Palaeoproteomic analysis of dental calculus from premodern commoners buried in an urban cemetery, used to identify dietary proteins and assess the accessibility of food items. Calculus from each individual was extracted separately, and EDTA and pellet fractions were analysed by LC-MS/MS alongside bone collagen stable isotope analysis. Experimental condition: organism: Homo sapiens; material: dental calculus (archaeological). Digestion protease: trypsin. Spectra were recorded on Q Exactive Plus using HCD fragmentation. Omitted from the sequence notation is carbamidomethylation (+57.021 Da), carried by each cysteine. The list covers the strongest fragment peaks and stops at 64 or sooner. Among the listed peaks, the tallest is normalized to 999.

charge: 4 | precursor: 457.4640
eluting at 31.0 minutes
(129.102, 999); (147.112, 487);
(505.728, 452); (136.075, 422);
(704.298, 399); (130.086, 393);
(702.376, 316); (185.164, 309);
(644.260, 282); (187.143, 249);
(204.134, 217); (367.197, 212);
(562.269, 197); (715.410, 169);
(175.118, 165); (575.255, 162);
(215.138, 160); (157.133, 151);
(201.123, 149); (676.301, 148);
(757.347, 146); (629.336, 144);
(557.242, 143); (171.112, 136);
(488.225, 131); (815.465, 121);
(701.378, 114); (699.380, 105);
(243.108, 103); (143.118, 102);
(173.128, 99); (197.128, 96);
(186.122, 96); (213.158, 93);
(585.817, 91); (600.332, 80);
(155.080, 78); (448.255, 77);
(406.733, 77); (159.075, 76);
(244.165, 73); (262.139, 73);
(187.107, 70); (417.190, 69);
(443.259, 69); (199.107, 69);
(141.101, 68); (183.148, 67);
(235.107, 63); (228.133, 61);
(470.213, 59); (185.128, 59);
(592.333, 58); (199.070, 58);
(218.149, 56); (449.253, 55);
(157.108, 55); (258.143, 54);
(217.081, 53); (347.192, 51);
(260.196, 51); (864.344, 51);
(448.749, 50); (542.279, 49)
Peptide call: MRQ[Deamidated]ASEIAERDGDYGK
Estimated confidence: 98%
Runners-up: nothing close
Chemical formula: C74H119N23O29S
Calculated monoisotopic mass: 1825.8265 Da
Error: +0.2 ppm
Precursor neutral mass: 1825.827 Da
Identified fragments: 129.102 y1-H2O | 130.086 y1-NH3 | 136.075 imm Y | 147.112 y1 | 186.122 y2-H2O | 187.107 y2-NH3 | 204.134 y2 | 367.197 y3 | 417.190 b3 | 470.213 y8++ | 488.225 b4 | 505.728 y9++ | 557.242 b5-H2O | 562.269 y10++ | 575.255 b5 | 676.301 a6 | 704.298 b6